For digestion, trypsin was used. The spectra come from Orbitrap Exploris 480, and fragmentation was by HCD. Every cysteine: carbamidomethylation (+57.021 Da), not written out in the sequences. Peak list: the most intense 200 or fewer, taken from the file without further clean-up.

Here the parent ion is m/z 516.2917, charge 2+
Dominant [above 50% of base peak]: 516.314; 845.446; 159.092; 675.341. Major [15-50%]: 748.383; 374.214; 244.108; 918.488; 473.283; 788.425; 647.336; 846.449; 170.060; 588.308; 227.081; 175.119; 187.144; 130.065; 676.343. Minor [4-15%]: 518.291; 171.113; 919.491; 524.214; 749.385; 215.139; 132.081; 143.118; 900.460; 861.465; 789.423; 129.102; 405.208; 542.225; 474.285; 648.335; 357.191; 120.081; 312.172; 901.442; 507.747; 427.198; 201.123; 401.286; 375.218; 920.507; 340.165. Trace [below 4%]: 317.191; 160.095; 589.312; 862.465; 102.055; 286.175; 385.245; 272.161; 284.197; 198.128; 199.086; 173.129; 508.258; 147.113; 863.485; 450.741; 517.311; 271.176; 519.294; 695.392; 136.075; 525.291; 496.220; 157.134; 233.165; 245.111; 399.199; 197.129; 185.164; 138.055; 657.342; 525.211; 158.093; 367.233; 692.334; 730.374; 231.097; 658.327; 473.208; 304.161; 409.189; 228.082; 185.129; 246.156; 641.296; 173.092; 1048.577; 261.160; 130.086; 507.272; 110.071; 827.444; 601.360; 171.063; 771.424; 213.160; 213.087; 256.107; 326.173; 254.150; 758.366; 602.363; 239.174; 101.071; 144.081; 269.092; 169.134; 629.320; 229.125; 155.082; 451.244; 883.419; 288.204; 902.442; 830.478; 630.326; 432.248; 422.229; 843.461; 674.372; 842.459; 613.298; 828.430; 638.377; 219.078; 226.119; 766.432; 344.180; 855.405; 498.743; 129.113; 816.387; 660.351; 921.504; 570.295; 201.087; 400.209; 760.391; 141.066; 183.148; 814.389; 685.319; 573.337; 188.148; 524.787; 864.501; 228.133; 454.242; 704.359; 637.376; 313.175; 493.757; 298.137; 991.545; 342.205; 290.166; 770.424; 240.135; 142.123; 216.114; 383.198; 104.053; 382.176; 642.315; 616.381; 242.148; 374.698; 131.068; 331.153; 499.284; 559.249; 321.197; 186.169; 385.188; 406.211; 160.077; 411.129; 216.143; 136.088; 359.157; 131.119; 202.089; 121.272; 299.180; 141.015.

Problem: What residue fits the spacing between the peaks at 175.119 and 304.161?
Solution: The two peaks differ by 129.042; this matches glutamate (E), residue mass 129.043.

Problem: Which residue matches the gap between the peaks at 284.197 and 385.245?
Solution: gap=101.048; residue=threonine (T); residue mass=101.048

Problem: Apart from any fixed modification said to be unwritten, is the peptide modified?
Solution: No modification to report.

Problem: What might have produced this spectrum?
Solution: LGLTELTER [99%]

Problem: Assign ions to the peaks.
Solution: immonium E (102.055) | immonium R (129.113) | a2 (143.118) | y1-NH3 (158.093) | b2 (171.113) | y1 (175.119) | internal GLT-H2O (254.150) | internal GLT (272.161) | b3 (284.197) | y2 (304.161) | internal LTE-H2O (326.173) | internal LTE (344.180) | b4-H2O (367.233) | y6 2+ (374.698) | b4 (385.245) | y3 (405.208) | y3 M+1 (406.211) | y7-H2O 2+ (422.229) | y8-H2O 2+ (450.741) | y8-H2O 2+ M+1 (451.244) | y4 (518.291) | y4 M+1 (519.294) | y5-H2O (629.320) | y5-H2O M+1 (630.326) | y5 (647.336) | y5 M+1 (648.335) | y6-H2O (730.374) | y6 (748.383) | y6 M+1 (749.385) | y7-H2O (843.461) | y7 (861.465) | y7 M+1 (862.465) | y8 (918.488) | y8 M+1 (919.491)
Likely interfering peptide: WGLSDVGAAR [z=2] - b2 (244.108) | y2 (246.156) | y3 (317.191) | b3 (357.191) | y4 (374.214) | y5 (473.283) | b5 (559.249) | y6 (588.308) | y7 (675.341) | y8 (788.425) | y9 (845.446)